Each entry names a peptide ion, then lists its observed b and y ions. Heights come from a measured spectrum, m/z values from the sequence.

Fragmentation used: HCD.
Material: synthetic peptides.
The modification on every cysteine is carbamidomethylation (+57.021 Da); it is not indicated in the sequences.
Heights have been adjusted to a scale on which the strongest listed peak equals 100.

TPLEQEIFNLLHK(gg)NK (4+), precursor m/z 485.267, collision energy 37
(147.113, 79) "y1"
(199.108, 84) "b2"
(261.156, 39) "y2"
(312.192, 100) "b3"
(320.680, 16) "y4++"
(441.234, 37) "b4"
(490.785, 43) "y7++"
(503.294, 38) "y3"
(564.320, 53) "y8++"
(569.293, 43) "b5"
(640.353, 82) "y4"
(698.336, 51) "b6"
(753.437, 41) "y5"
(866.521, 23) "y6"
(980.564, 13) "y7"

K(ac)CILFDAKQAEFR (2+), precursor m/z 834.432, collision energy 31
(175.119, 12) "y1"
(322.187, 29) "y2"
(331.143, 84) "b2"
(444.228, 74) "b3"
(451.230, 4) "y3"
(522.267, 14) "y4"
(556.280, 3) "y9++"
(557.312, 18) "b4"
(612.822, 12) "y10++"
(650.326, 15) "y5"
(669.364, 12) "y11++"
(704.380, 3) "b5"
(749.380, 25) "y12++"
(778.421, 15) "y6"
(819.407, 2) "b6"
(849.458, 46) "y7"
(964.485, 56) "y8"
(1111.553, 100) "y9"
(1224.637, 91) "y10"
(1337.721, 49) "y11"
(1346.677, 3) "b11"
(1497.752, 12) "y12"

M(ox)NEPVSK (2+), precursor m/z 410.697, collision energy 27
(147.113, 48) "y1"
(234.145, 80) "y2"
(262.086, 34) "b2"
(391.128, 36) "b3"
(430.266, 100) "y4"
(559.309, 31) "y5"
(673.352, 35) "y6"

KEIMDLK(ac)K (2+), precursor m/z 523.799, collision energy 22
(147.113, 27) "y1"
(258.145, 4) "b2"
(317.218, 7) "y2"
(371.229, 12) "b3"
(430.302, 30) "y3"
(502.269, 8) "b4"
(545.329, 10) "y4"
(617.296, 22) "b5"
(676.370, 23) "y5"
(730.380, 3) "b6"
(789.454, 60) "y6"
(900.486, 32) "b7"
(918.496, 100) "y7"

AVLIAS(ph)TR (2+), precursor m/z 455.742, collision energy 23
(171.113, 63) "b2"
(175.119, 2) "y1"
(276.167, 7) "y2"
(284.197, 48) "b3"
(314.147, 2) "y5++"
(370.689, 59) "y6++"
(397.281, 8) "b4"
(420.223, 5) "y7++"
(443.165, 8) "y3"
(468.318, 2) "b5"
(514.202, 51) "y4"
(627.286, 63) "y5"
(740.370, 100) "y6"

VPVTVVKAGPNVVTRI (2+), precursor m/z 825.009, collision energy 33
(197.128, 44) "b2"
(288.203, 3) "y2"
(296.197, 12) "b3"
(389.251, 5) "y3"
(397.245, 57) "b4"
(488.319, 6) "y4"
(496.313, 46) "b5"
(527.822, 14) "y10++"
(577.356, 10) "y11++"
(595.381, 14) "b6"
(626.890, 3) "y12++"
(677.414, 19) "y13++"
(723.476, 5) "b7"
(726.948, 4) "y14++"
(759.462, 4) "b15++"
(775.475, 41) "y15++"
(794.513, 14) "b8"
(798.483, 23) "y7"
(851.535, 4) "b9"
(855.505, 76) "y8"
(926.542, 100) "y9"
(1054.637, 81) "y10"
(1153.705, 70) "y11"
(1252.774, 20) "y12"
(1353.821, 22) "y13"
(1452.890, 13) "y14"
(1549.942, 2) "y15"

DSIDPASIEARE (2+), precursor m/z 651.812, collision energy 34
(148.060, 19) "y1"
(203.066, 24) "b2"
(304.162, 4) "y2"
(316.150, 9) "b3"
(375.199, 15) "y3"
(431.177, 9) "b4"
(436.727, 30) "y8++"
(494.241, 2) "y9++"
(504.241, 14) "y4"
(617.325, 11) "y5"
(704.357, 28) "y6"
(775.394, 17) "y7"
(872.447, 100) "y8"
(987.474, 24) "y9"
(1100.558, 2) "y10"

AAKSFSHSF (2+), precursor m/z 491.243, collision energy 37
(143.081, 32) "b2"
(166.086, 52) "y1"
(253.118, 49) "y2"
(271.176, 7) "b3"
(358.208, 17) "b4"
(365.188, 18) "b7++"
(390.177, 64) "y3"
(408.704, 9) "b8++"
(420.206, 22) "y7++"
(455.725, 7) "y8++"
(477.209, 44) "y4"
(505.277, 6) "b5"
(592.309, 28) "b6"
(624.278, 21) "y5"
(711.310, 100) "y6"
(729.368, 11) "b7"
(839.405, 29) "y7"
(910.442, 5) "y8"

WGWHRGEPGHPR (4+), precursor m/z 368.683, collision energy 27
(136.589, 7) "y2++"
(175.119, 23) "y1"
(205.119, 10) "y3++"
(244.108, 4) "b2"
(272.172, 100) "y2"
(282.156, 27) "y5++"
(302.495, 3) "y8+++"
(348.181, 17) "y9+++"
(409.231, 7) "y3"
(410.208, 8) "y10+++"
(429.215, 33) "y11+++"
(433.204, 6) "b11+++"
(453.239, 29) "y8++"
(455.209, 2) "b7++"
(466.252, 13) "y4"
(521.768, 42) "y9++"
(532.246, 3) "b9++"
(563.305, 23) "y5"
(749.369, 2) "y7"

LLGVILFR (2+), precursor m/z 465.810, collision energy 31
(175.119, 5) "y1"
(227.175, 13) "b2"
(284.197, 9) "b3"
(322.187, 3) "y2"
(383.265, 3) "b4"
(435.271, 8) "y3"
(548.355, 23) "y4"
(647.424, 5) "y5"
(704.445, 100) "y6"
(817.529, 15) "y7"

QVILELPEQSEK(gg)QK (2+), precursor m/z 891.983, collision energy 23
(228.134, 10) "b2"
(341.218, 13) "b3"
(454.302, 7) "b4"
(517.309, 4) "y3"
(583.345, 20) "b5"
(600.815, 5) "y9++"
(665.336, 3) "y10++"
(696.429, 20) "b6"
(721.878, 4) "y11++"
(733.384, 4) "y5"
(778.420, 17) "y12++"
(861.442, 3) "y6"
(1087.538, 100) "y8"
(1200.622, 26) "y9"
(1329.664, 17) "y10"
(1442.749, 14) "y11"
(1555.833, 7) "y12"

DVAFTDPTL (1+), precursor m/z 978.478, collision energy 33
(132.102, 5) "y1"
(215.103, 49) "b2"
(233.150, 17) "y2"
(286.140, 72) "b3"
(330.202, 100) "y3"
(433.208, 11) "b4"
(445.229, 18) "y4"
(534.256, 9) "b5"
(649.283, 6) "b6"
(693.345, 4) "y6"

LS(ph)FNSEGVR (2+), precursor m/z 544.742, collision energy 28
(175.119, 18) "y1"
(274.187, 4) "y2"
(281.090, 26) "b2"
(331.167, 4) "y6++"
(331.209, 42) "y3"
(404.701, 5) "y7++"
(428.158, 4) "b3"
(460.251, 31) "y4"
(547.283, 81) "y5"
(661.326, 100) "y6"
(808.395, 55) "y7"
(975.393, 26) "y8"

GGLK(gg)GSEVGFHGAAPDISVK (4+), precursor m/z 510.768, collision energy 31
(115.050, 18) "b2"
(147.113, 38) "y1"
(228.134, 13) "b3"
(235.640, 5) "b4++"
(246.181, 16) "y2"
(329.692, 43) "y6++"
(333.213, 44) "y3"
(372.188, 5) "b7++"
(446.297, 54) "y4"
(470.272, 22) "b4"
(497.769, 66) "y10++"
(527.294, 10) "b5"
(561.324, 24) "y5"
(571.304, 16) "y11++"
(592.296, 6) "b11++"
(599.814, 100) "y12++"
(604.979, 13) "y17+++"
(614.326, 16) "b6"
(642.674, 12) "y18+++"
(649.349, 86) "y13++"
(656.326, 11) "b13++"
(658.377, 54) "y6"
(691.844, 11) "b14++"
(713.870, 25) "y14++"
(729.414, 25) "y7"
(743.368, 36) "b7"
(757.386, 13) "y15++"
(785.897, 35) "y16++"
(797.884, 5) "b16++"
(800.451, 20) "y8"
(857.473, 80) "y9"
(994.532, 12) "y10"